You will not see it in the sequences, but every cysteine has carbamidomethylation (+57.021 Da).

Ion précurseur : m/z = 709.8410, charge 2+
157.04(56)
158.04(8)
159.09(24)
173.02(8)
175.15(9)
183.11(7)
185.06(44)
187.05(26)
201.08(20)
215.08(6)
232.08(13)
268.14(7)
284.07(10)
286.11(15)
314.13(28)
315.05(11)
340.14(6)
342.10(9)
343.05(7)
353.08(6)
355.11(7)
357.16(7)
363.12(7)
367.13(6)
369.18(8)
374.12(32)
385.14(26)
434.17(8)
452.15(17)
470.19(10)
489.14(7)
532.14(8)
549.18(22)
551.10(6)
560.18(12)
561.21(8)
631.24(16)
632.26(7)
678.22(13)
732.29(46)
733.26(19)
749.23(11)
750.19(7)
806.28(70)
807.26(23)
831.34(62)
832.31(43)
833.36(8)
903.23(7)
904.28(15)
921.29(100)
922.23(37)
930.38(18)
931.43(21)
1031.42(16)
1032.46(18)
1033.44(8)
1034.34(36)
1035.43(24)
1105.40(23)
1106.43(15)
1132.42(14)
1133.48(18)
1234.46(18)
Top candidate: AIEALDGAEWMGR
Probability correct: 99%
Modifications: none
Calculated monoisotopic mass: 1417.6660 Da
Backbone bonds with an ion: 11 of 12
Protein match: RNA-binding region RNP-1 (Tery_4702, Q10VQ9)
Protein's organism: Trichodesmium erythraeum
Measured neutral mass: 1417.667 Da
Order taken from the database: A1-I2
Labelled peaks:
mz,ion
157.04,a2 or y1-H2O
159.09,imm(W)
175.15,y1
185.06,b2
215.08,y2-NH3
232.08,y2
286.11,a3
314.13,b3
357.16,a4
363.12,y3
367.13,b4-H2O
385.14,b4
452.15,y8-H2O++
470.19,a5
532.14,y4-NH3
549.18,y4
678.22,y5
732.29,y6-NH3
733.26,y6-NH3 isotope
749.23,y6
750.19,y6 isotope
806.28,y7
807.26,y7 isotope
903.23,y8-H2O
904.28,y8-NH3
921.29,y8
922.23,y8 isotope
1034.34,y9
1035.43,y9 isotope
1105.40,y10
1106.43,y10 isotope
1234.46,y11

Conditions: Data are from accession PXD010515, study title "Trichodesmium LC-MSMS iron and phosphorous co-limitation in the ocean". This one is from Trichodesmium erythraeum IMS101. Trichodesmium erythraeum IMS101 was grown under replete, iron-limited, phosphorus-limited and Fe/P co-limited conditions. Cell lines had been selected under 380 or 750 ppm CO2 for about 7 years. The study compares label-free proteomes across nutrient and CO2 treatments with three biological replicates each. Sample conditions: strain: IMS101. Enzyme used for proteolysis: trypsin. Mass spectrometer: Orbitrap Fusion. Low-resolution MS/MS; allow 0.5 m/z on fragment masses.